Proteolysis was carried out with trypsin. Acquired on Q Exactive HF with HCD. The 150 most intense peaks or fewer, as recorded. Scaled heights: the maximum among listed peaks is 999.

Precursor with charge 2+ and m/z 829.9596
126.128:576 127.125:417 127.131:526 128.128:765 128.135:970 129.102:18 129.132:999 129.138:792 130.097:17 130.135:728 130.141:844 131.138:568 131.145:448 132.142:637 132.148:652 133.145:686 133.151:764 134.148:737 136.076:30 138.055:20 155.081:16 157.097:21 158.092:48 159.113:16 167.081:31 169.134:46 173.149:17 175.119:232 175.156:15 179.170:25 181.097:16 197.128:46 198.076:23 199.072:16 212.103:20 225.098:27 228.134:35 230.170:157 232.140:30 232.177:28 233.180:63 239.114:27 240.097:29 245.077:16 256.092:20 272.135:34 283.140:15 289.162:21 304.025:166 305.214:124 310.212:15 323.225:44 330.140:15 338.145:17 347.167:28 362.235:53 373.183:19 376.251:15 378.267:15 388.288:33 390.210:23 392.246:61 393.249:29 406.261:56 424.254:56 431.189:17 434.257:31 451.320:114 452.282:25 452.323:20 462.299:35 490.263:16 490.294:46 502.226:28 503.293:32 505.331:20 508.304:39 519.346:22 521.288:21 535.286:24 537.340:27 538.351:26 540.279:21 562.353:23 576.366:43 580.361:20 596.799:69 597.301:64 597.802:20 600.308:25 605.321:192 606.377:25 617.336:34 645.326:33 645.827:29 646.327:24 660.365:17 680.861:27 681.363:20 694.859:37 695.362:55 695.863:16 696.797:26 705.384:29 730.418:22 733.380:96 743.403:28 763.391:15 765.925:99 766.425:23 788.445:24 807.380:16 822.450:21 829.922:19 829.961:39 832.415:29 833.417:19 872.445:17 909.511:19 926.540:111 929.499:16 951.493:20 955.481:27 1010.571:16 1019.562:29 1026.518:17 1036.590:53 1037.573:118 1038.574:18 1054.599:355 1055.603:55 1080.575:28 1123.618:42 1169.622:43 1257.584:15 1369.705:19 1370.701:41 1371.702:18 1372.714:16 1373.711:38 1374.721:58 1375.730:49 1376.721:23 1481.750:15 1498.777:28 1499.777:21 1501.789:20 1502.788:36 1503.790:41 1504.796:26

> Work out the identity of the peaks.
175.119 [y1], 289.162 [y2], 390.210 [y3], 503.293 [y4], 617.336 [y5], 730.418 [y6], 926.540 [y8], 1054.599 [y9], 1169.622 [y10], 362.235 [b1], 490.294 [b2], 605.321 [b3], 733.380 [b4], 929.499 [b6], 158.092 [y1-17], 272.135 [y2-17], 373.183 [y3-17], 600.308 [y5-17], 909.511 [y8-17], 1036.590 [y9-18], 1037.573 [y9-17], 462.299 [a2], 705.384 [a4], 829.961 [prec^2], 310.212 [internal-PVL], 424.254 [internal-PVLN], 537.340 [internal-PVLNI], 305.214 [tag ion], 126.128 [reporter ion], 127.125 [reporter ion], 127.131 [reporter ion], 128.128 [reporter ion], 128.135 [reporter ion], 129.132 [reporter ion], 129.138 [reporter ion], 130.135 [reporter ion], 130.141 [reporter ion], 131.138 [reporter ion], 131.145 [reporter ion], 132.142 [reporter ion], 132.148 [reporter ion], 133.145 [reporter ion], 133.151 [reporter ion], 134.148 [reporter ion], 1038.574 [y9-17+i], 1055.603 [y9+i]

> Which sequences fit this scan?
(+304.21)-GQN(+0.98)QPVLNITNR (99%)